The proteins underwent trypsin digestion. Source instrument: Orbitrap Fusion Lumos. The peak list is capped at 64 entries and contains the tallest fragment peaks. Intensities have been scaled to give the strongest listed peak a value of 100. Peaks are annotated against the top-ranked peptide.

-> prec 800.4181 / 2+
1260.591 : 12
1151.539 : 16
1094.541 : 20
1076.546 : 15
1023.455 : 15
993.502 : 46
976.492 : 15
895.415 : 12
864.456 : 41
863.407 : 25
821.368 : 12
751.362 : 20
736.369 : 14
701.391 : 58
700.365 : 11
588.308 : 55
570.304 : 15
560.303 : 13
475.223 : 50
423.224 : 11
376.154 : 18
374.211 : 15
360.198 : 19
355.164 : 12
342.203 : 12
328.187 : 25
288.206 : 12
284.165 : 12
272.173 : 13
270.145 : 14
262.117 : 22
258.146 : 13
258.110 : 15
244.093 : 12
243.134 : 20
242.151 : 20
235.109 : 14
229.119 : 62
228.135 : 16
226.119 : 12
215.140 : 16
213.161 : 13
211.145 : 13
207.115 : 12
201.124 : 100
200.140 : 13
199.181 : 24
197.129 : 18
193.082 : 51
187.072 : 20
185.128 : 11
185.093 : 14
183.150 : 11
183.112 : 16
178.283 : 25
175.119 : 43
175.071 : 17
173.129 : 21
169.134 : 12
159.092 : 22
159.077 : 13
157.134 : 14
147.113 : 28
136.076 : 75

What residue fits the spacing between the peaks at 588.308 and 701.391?
The peaks are 113.083 apart, matching leucine or isoleucine (L/I) with residue mass 113.084.

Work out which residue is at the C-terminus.
S (serine).

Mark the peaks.
y2 +SS 193.082, y7 736.369, b2 +DL 229.119, b3 +V 328.187, b4 +M[Oxidation] 475.223, b5 +L 588.308, b6 +L 701.391, b7 +Y 864.456, b8 +E 993.502, b9 +T 1094.541, y2-H2O 175.071, a2 201.124, int(LV) 213.161, int(LVM[Oxidation]) 360.198, int(M[Oxidation]LL) 374.211, Imm-Y 136.076

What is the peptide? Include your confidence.
- DLVM[Oxidation]LLYETSLLSS (99%)

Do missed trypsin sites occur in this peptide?
No missed cleavages.